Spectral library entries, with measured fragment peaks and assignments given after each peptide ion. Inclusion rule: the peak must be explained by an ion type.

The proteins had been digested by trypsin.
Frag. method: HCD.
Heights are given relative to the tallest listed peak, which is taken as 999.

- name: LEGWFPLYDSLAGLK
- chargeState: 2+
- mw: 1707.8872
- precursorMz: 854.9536
m/z  I(rel)  assignment
159.092  280  imm. W
211.144  154  internal-PL
215.138  100  a2
216.115  97  internal-GW-CO
243.135  229  b2
244.108  240  internal-GW
300.157  174  b3
373.151  170  internal-EGW
388.258  109  y4
391.176  149  internal-GWF
489.235  176  internal-PLYD
538.804  153  y10(2+)
588.374  100  y6
1076.603  999  y10
1223.668  398  y11
$$$$
Certainty: 99%

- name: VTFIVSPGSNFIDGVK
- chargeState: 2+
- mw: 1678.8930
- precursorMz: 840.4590
m/z  I(rel)  assignment
173.128  65  a2
183.113  193  b2-H2O
201.124  132  b2
202.085  32  internal-SN
221.129  65  internal-TF-CO
233.165  279  internal-FI-CO
249.125  145  internal-TF
261.161  224  internal-FI
282.181  50  internal-IVS-H2O
300.193  50  internal-IVS
303.205  64  y3
330.182  999  b3-H2O
348.192  276  b3
360.230  66  internal-FIV
362.210  203  internal-TFI
418.230  139  y4
433.281  180  a4
461.276  315  b4
517.276  77  y10(2+)
531.314  102  y5
616.314  71  internal-PGSNFI
792.429  56  y7
879.447  46  y8
936.481  121  y9
1033.534  974  y10
1102.553  65  y11-H2O
1103.533  56  y11-NH3
1120.561  833  y11
1219.634  532  y12
1332.700  88  y13
$$$$
Certainty: 99%

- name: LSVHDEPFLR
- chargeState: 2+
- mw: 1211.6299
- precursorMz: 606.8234
m/z  I(rel)  assignment
173.129  168  a2
175.119  319  y1
183.113  88  b2-H2O
201.123  280  b2
457.231  999  y7(2+)
506.768  130  y8(2+)
532.327  320  y4
550.281  215  y9(2+)
661.367  353  y5
776.394  684  y6
913.453  371  y7
1012.521  75  y8
$$$$
Certainty: 99%

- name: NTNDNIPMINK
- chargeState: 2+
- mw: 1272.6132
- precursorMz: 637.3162
m/z  I(rel)  assignment
147.112  200  y1
188.103  265  a2
198.088  72  b2-H2O
199.072  44  b2-NH3
201.104  52  internal-PM-CO
216.098  184  b2
229.101  126  internal-PM
230.077  67  internal-ND
244.131  81  y2-NH3
261.156  366  y2
342.188  92  internal-IPM
344.121  89  internal-NDN
374.243  175  y3
445.174  67  b4
456.225  125  internal-NIPM
505.284  72  y4
541.201  40  b5-H2O
542.191  64  b5-NH3
559.213  36  b5
585.314  96  y5-NH3
602.334  999  y5
655.272  68  b6-NH3
672.295  69  b6
715.417  78  y6
829.469  59  y7
944.487  100  y8
1058.535  170  y9
$$$$
Certainty: 99%

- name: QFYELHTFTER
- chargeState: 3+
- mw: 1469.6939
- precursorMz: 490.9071
m/z  I(rel)  assignment
175.119  378  y1
248.142  159  a2
258.121  172  b2-H2O
386.691  474  y6-H2O(2+)
395.697  581  y6(2+)
405.204  176  y3
443.235  129  y7-H2O(2+)
452.236  165  y7(2+)
484.904  124  prec-H2O(3+)
507.755  305  y8-H2O(2+)
516.761  135  y8(2+)
550.232  272  b4-H2O
552.282  390  y4
589.291  169  y9-H2O(2+)
598.291  230  y9(2+)
635.325  153  y5-H2O
653.327  999  y5
663.316  307  b5-H2O
772.368  131  y6-H2O
790.389  371  y6
903.463  154  y7
$$$$
Certainty: 99%